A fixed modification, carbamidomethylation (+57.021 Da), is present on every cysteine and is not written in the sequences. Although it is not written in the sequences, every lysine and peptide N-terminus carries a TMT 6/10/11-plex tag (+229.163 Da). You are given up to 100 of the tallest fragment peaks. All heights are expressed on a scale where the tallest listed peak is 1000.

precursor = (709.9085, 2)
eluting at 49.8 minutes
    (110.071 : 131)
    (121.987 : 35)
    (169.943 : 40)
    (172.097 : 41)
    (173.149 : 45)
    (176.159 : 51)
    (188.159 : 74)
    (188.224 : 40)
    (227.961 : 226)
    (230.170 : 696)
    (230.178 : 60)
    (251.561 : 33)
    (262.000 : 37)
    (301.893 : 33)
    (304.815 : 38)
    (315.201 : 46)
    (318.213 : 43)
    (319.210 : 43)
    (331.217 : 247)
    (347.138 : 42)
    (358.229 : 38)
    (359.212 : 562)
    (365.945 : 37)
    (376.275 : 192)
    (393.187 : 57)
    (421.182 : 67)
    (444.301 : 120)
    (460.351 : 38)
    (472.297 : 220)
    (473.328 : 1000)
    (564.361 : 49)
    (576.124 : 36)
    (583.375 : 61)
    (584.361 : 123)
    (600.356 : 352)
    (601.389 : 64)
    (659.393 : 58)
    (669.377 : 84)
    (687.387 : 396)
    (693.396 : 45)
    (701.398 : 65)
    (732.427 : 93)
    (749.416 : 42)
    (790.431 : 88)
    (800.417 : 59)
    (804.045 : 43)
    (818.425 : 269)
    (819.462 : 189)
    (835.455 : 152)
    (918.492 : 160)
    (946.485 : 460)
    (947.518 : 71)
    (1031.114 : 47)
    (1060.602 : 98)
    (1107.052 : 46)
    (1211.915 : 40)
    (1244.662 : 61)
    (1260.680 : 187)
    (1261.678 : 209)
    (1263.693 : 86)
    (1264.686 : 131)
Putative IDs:
1. ELQSMQPK, 99%
Elemental formula: C56[13C]8H109N13[15N]2O18S; Precursor mass error: +1.4 ppm; Share of listed intensity explained: 70%; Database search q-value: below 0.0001; Protein's organism: Drosophila melanogaster; Residues the ladder does not order: none
Assignments: y1 at 376.275, y2 at 473.328, y3 at 601.389, y4 at 732.427, y5 at 819.462, y6 at 947.518, y7 at 1060.602, b1 at 359.212, b2 at 472.297, b3 at 600.356, b4 at 687.387, b5 at 818.425, b6 at 946.485, y3-H2O at 583.375, y3-NH3 at 584.361, b4-H2O at 669.377, b5-H2O at 800.417, a1 at 331.217, a2 at 444.301, a4 at 659.393, a5 at 790.431, a6 at 918.492, p-NH3++ at 701.398, internal-QSM at 347.138, cleaved tag at 230.170

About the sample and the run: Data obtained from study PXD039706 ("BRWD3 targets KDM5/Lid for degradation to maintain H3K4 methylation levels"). The biological source of the sample is Drosophila melanogaster. Recorded for this sample: material: embryos; time: 18-24 h after egg laying; extract: anti-HA immunoprecipitation; mixed conditions: BRWD3-HA IP and Oregon-R control IP, 3 replicates each. Protease for the digest: trypsin. MS instrument: Orbitrap Fusion | fragmentation: HCD.